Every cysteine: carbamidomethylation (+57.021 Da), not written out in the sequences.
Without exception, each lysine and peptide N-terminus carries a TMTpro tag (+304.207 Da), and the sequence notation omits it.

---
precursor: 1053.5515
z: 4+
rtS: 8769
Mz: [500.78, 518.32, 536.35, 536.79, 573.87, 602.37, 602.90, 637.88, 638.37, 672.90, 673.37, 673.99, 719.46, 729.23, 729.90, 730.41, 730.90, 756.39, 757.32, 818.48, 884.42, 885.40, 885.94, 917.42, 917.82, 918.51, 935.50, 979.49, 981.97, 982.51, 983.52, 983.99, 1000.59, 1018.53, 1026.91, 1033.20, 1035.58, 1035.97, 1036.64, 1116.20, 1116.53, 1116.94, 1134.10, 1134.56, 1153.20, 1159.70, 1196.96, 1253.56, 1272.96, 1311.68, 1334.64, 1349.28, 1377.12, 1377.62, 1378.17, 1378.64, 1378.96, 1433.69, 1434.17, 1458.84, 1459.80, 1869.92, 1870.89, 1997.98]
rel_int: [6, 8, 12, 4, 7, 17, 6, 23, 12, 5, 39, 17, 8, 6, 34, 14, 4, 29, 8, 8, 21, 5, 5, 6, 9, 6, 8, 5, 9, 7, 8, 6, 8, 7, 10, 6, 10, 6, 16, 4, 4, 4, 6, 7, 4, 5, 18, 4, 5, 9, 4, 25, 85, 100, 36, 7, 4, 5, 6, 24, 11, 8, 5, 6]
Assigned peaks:
mz,ion
573.87,b9++
602.37,b10++
637.88,b11++
673.37,b12++
719.46,b4+
729.90,b13++
756.39,y6+
757.32,y6+ isotope
818.48,b5+
884.42,y7+
885.40,y7+ isotope
935.50,y16++
983.52,y8+
1000.59,b7-H2O+
1018.53,b7+
1377.62,y25++
1433.69,y26++
1458.84,b13+
1459.80,b13+ isotope
1869.92,y16+
1870.89,y16+ isotope
Best match: VSVEVVTAGGAALPPPLLPPGDSEIEEGEIVQPEEEPR
Match probability: 90%
Modifications: only the fixed ones; Molecular formula: C180[13C]7H301N43[15N]2O64; Mass error: -2.1 ppm; Cleavages seen: 12 of 37; Protein: Splicing factor, arginine/serine-rich 19 (SCAF1, Q9H7N4); Location: 367-404; Precursor neutral mass: 4210.177 Da

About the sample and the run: In terms of species, the sample is from Homo sapiens. Experimental condition: strain: Ramos; material: cells; extract: streptavidin enrichment of probe-labelled proteins (protein-directed ABPP); method: TMT multiplex, MS3, Orbitrap; multiplexed conditions: DMSO or competitors FWG-1A, FWG-1B, FWG-2A, FWG-2B (50 µM, 3 h) followed by alkyne probes FWG-3A, FWG-3B, FWG-4A, FWG-4B (10 µM, 1 h); fraction: 06. Proteolysis: trypsin. Fragmentation technique: CID. The fragment scans are low resolution (about ±0.5 m/z).